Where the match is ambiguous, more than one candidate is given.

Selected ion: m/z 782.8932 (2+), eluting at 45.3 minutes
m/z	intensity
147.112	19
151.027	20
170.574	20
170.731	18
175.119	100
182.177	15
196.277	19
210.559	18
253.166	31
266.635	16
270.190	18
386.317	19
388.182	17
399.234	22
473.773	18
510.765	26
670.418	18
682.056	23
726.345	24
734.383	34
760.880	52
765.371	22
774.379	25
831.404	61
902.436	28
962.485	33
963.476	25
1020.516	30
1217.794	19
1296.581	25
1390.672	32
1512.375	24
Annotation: 175.119 is y1 | 831.404 is y7 | 902.436 is y8 | 726.345 is y12 2+ | 270.190 is b2 | 399.234 is b3 | 734.383 is b6 | 962.485 is b8 | 1390.672 is b12 | 388.182 is y3-NH3 | 253.166 is b2-NH3 | 774.379 is parent-NH3 2+
Shortlist: {"LRETYAPMPTTER": "confident"}
Mods: none; Calculated mass: 1563.7715 Da; Precursor error: +0.2 ppm; Cleavages seen: 7 of 12; Species: Marchantia polymorpha; Measured neutral mass: 1563.772 Da

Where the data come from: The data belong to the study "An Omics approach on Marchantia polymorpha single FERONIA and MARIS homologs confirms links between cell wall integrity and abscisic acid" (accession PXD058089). The specimen is from Marchantia polymorpha. The sample was digested using trypsin. Fragmentation by HCD; spectra measured on Q Exactive Plus.